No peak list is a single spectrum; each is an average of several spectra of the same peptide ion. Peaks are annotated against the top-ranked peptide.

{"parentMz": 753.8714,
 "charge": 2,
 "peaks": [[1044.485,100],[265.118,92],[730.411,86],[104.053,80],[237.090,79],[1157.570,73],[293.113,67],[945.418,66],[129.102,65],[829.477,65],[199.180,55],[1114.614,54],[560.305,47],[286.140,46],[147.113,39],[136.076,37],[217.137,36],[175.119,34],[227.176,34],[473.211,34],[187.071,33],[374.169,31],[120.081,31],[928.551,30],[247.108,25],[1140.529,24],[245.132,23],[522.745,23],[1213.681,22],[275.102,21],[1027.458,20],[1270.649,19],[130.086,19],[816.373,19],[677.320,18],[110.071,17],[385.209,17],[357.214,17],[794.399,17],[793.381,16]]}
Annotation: {"y2 +MS": 237.090, "b7": 816.373, "b8 +E": 945.418, "b8++": 473.211, "b9 +V": 1044.485, "b9++": 522.745, "b10 +L": 1157.570, "b11 +I": 1270.649, "b9-NH3": 1027.458, "int KID": 357.214, "M immonium": 104.053}
Peptide candidates: {"SEKIDNEEVLIMS": 0.90}
Chemical formula: C63H107N15O25S | Explained intensity: 33% | Bonds covered: 5 of 12 | Taxon: Escherichia coli

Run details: The specimen is from Escherichia coli. Precursor fragmentation: HCD.